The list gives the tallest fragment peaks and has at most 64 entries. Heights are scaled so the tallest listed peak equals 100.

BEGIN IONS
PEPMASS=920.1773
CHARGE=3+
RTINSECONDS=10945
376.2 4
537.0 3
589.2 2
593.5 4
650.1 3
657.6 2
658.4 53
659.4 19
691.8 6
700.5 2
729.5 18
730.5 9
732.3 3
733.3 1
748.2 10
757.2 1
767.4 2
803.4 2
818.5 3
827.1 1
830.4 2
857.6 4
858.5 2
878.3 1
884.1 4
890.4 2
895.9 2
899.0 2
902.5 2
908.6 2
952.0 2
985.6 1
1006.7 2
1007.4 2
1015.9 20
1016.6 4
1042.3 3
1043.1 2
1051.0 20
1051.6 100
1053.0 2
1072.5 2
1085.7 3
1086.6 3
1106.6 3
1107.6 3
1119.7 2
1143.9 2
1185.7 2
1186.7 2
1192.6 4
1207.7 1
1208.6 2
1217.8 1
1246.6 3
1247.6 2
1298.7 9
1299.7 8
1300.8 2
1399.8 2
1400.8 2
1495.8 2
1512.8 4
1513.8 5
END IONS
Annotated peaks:
- y1+, 376.2
- y4+, 658.4
- y5+, 729.5
- y6+, 857.6
- y9+, 1246.6
- b6+, 830.4
- b8+, 1072.5
- b9+, 1185.7
- b10+, 1298.7
- b10++, 650.1
- b11+, 1399.8
- b11++, 700.5
- b12+, 1512.8
- b16++, 1015.9
- b17++, 1051.0
- b12-H2O++, 748.2
- b16-H2O++, 1006.7
- y4+ iso1, 659.4
- y5+ iso1, 730.5
- y6+ iso1, 858.5
- y9+ iso1, 1247.6
- b10+ iso1, 1299.7
- b11+ iso1, 1400.8
- b12+ iso1, 1513.8
Proposed peptide: [TMT6plex]-AVTESINQLITLC[Carbamidomethyl]TQQAPGQK[TMT6plex]
Posterior probability: 99%
Elemental formula: C113[13C]8H206N30[15N]2O38S
Matched intensity: 52%
Bond coverage: 10 of 20
Organism: Homo sapiens
Observed mass: 2757.510 Da
Residues the ladder does not order: A1-I6, N7-Q8, C13-Q15, P18-Q20

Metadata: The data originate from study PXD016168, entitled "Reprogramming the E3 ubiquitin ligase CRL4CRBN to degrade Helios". Sampled organism(s): Homo sapiens. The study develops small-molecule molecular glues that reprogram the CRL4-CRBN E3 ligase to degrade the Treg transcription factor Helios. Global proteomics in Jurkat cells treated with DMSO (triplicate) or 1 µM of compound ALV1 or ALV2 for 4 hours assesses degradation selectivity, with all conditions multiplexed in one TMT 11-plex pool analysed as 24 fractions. Experimental condition: run type: fraction series; strain: Jurkat; material: cells; health: T-cell acute lymphoblastic leukemia cell line; time: 4 hours; tmt channels: vehicle (DMSO) x3, ALV1 1 µM, ALV2 1 µM; fraction: 5. Protease: trypsin. Precursors were fragmented using CID; instrument: Orbitrap Fusion Lumos. Fragment m/z values are accurate only to about 0.5.